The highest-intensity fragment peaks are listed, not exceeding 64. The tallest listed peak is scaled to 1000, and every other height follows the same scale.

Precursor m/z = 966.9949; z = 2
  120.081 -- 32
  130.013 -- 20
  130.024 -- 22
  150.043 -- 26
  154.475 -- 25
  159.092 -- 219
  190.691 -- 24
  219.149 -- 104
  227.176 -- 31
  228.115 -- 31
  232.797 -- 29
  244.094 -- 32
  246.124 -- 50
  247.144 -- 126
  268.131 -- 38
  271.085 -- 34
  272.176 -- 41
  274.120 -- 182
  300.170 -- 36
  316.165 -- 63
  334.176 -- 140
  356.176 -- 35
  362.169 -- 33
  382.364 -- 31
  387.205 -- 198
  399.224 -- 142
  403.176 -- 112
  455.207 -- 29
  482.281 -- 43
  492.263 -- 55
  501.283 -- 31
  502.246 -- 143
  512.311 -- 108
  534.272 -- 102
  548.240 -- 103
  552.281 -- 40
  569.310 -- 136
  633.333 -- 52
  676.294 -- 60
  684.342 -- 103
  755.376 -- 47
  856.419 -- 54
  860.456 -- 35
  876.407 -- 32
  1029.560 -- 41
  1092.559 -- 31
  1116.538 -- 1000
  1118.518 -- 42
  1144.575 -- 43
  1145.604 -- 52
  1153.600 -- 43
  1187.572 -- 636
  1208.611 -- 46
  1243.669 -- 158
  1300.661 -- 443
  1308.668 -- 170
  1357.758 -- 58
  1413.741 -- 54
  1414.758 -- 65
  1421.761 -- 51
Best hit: VFSWIIAPYTADQFFK (99%)
Elemental formula: C97H133N19O23 | Precursor error: -3.6 ppm | Share of listed intensity explained: 71% | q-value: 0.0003 | Source protein: Bifunctional lysine-specific demethylase and histidyl-hydroxylase (LOC113505739, A0A7E5WU31) | Position in protein: 147-162 | Protein's organism: Trichoplusia ni | Residues the ladder does not order: V1-F2, P8-Y9, Q13-K16
Fragment matches: 120.081 Imm-F, 159.092 Imm-W, 219.149 a2, 227.176 int II, 244.094 int DQ, 246.124 int SW-28, 247.144 b2, 272.176 int WI-28, 274.120 int SW, 300.170 int WI, 316.165 b3-18, 334.176 b3, 362.169 int PYT, 387.205 int SWI, 502.246 b4-18, 534.272 int FSWI, 548.240 int PYTAD, 552.281 y4-17, 569.310 y4, 633.333 b5, 676.294 int PYTADQ, 684.342 y5, 755.376 y6, 856.419 y7, 1116.538 y9, 1187.572 y10, 1300.661 y11, 1413.741 y12

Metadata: The study covers Spodoptera frugiperda and Trichoplusia ni. Sample details: strain: High Five; material: cells; extract: tryptic peptides, high pH reversed-phase prefractionated; method: MaxQuant Andromeda peak list, HCD FTMS. Protein digestion was performed with trypsin. Processing: isotope clusters collapsed and converted to charge 1; other peaks left as measured.